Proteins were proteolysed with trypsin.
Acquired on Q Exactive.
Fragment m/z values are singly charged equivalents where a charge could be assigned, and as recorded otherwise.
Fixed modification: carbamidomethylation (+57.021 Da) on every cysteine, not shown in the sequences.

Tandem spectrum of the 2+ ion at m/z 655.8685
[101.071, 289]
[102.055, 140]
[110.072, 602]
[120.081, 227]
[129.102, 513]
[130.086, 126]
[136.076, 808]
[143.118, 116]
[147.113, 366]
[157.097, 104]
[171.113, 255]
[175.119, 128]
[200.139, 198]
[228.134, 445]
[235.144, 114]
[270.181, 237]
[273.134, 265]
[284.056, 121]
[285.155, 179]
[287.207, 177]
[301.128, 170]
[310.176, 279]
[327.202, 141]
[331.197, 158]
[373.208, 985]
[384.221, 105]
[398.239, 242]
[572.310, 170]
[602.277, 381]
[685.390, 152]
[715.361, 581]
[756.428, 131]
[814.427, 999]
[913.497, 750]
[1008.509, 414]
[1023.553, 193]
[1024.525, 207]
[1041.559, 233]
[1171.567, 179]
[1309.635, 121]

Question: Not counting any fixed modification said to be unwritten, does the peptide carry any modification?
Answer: Negative.

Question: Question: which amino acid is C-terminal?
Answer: Lysine [K].

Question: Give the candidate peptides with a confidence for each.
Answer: LGVQVVINDPEK, probability 0.99

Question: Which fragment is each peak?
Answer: 814.427 y7, 373.208 y3, 913.497 y8, 715.361 y6, 129.102 y1-H2O, 228.134 int(VQ), 602.277 y5, 147.113 y1, 101.071 imm. Q, 171.113 b2, 398.239 b4, 270.181 b3, 1041.559 y9, 1024.525 y9-NH3, 200.139 int(VQ-CO), 1023.553 y9-H2O, 285.155 int(GVQ), 327.202 int(VQV), 102.055 imm. E, 130.086 y1-NH3, 143.118 a2, 384.221 int(GVQV), 157.097 int(GV)

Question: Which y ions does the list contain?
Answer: y1, y3, y5, y6, y7, y8 and y9.